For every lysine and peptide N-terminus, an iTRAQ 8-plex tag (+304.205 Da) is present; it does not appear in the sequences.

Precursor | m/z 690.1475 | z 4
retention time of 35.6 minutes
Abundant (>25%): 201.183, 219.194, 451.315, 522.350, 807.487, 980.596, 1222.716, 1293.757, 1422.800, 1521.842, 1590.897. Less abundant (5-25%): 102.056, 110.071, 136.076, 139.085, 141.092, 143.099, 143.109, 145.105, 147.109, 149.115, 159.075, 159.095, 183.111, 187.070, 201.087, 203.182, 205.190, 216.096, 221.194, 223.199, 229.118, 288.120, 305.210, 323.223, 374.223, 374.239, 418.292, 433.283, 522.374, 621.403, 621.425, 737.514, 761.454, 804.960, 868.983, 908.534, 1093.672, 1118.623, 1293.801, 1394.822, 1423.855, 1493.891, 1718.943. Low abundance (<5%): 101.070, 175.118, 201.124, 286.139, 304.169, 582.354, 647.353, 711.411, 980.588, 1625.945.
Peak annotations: 451.315: y1 +K | 522.350: y2 +A | 621.425: y3 +V | 807.487: y5 +GE | 908.534: y6 +T | 737.514: b1 +K | 433.283: b2++ +Q | 980.596: b3 +D | 1093.672: b4 +L | 1222.716: b5 +E | 1293.757: b6 +A | 1422.800: b7 +E | 761.454: b8++ +V | 804.960: b9++ +S | 868.983: b10++ +Q | 1118.623: b15++ | 1590.897: b9-H2O | 1718.943: b10-H2O | 159.075: internal TG | 187.070: internal GE | 201.087: internal EA | 201.124: internal DL-CO | 216.096: internal SQ | 229.118: internal DL | 286.139: internal GEV | 288.120: internal TGE | 101.070: immonium Q | 102.056: immonium E | 305.210: whole tag
Sequence: KQDLEAEVSQLTGEVAK
Match probability: 99%
Elemental formula: C99[13C]21H205N30[15N]3O39
Error: -2.9 ppm
Bonds covered: 15 of 16
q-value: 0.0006
Species: Felis catus
Precursor neutral mass: 2756.561 Da
Residues whose order the peaks leave open: G13-E14

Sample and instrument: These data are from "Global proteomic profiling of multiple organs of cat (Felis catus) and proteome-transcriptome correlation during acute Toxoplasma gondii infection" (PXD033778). The sample derives from Felis catus. enzyme=trypsin. These spectra were measured on TripleTOF 5600.